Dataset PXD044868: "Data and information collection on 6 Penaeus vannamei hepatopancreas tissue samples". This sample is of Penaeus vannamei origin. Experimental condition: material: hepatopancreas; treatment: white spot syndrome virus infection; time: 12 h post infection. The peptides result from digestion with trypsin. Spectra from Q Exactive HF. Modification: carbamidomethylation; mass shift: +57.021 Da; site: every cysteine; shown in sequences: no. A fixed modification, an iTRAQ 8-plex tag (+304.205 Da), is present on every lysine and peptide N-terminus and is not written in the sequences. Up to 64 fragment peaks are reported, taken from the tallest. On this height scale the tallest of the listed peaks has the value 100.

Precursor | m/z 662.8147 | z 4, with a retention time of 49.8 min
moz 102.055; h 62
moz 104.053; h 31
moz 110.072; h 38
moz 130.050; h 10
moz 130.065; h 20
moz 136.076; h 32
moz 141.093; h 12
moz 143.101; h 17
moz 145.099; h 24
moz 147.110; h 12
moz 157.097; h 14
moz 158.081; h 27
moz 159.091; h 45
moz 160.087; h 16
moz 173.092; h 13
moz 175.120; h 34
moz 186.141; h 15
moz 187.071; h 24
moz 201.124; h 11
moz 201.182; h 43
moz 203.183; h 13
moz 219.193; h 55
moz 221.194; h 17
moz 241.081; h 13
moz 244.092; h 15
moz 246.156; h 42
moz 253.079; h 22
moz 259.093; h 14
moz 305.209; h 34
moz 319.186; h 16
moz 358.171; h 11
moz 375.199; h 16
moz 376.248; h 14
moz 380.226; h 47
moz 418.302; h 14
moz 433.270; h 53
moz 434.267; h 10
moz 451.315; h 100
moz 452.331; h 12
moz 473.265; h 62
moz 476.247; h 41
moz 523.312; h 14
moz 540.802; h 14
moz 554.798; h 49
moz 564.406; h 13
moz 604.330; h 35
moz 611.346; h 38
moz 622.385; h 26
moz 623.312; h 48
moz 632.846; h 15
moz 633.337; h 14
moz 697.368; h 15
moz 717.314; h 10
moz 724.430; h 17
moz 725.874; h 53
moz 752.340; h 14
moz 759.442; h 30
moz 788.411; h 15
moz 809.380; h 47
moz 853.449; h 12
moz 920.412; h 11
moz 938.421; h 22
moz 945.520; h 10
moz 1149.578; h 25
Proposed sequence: AFVHWYVGEGMEEGEFTEAR
Match confidence: firm, 99%
PTMs: only the fixed ones; Chemical formula: C113[13C]7H170N29[15N]O36S; Precursor mass error: -0.9 ppm; Explained intensity: 56%; Bonds covered: 17 of 19; Neutral mass: 2647.230 Da
Annotated peaks: immonium E (102.055) | immonium M (104.053) | immonium H (110.072) | immonium Y (136.076) | internal VG (157.097) | immonium W (159.091) | y1 (175.120) | internal GE (187.071) | internal EE-H2O (241.081) | internal GEG (244.092) | y2 (246.156) | internal EE (259.093) | y3-NH3 (358.171) | y3 (375.199) | b1 (376.248) | b4++ (380.226) | b5++ (473.265) | y4 (476.247) | b2 (523.312) | b6++ (554.798) | b7++ (604.330) | b3 (622.385) | y5 (623.312) | b8++ (632.846) | b9++ (697.368) | b10++ (725.874) | b4 (759.442) | y7 (809.380) | y8-H2O (920.412) | y8 (938.421) | b5 (945.520)